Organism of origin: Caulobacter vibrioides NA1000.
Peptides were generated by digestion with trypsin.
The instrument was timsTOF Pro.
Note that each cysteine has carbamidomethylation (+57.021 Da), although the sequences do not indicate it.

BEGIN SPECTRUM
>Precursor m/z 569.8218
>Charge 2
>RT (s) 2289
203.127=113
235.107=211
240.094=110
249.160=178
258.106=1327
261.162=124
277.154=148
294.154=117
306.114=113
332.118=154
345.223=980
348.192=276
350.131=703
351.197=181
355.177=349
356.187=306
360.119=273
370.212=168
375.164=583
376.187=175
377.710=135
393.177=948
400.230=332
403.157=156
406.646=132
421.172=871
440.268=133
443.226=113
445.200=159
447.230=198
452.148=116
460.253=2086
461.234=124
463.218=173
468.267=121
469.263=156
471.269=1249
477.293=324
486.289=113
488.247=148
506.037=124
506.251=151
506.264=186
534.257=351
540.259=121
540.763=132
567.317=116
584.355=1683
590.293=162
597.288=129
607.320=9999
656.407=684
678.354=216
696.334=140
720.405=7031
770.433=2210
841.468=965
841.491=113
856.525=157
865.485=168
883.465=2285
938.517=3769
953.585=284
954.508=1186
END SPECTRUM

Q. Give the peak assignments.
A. {"938.517": "y8", "770.433": "y6", "584.355": "y5", "471.269": "y4", "841.468": "y7", "355.177": "int(PAW)", "400.230": "y3"}

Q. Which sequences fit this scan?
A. SLPAWIAPQR
Posterior probability: 0.99
Next best: -
Probable co-eluting peptide: ADAYIFDAVR, 2+, precursor 570.79. Ions: y3 345.223, b4 421.172, y4 460.253, b5 534.257, y5 607.320, y6 720.405, y7 883.465, y8 954.508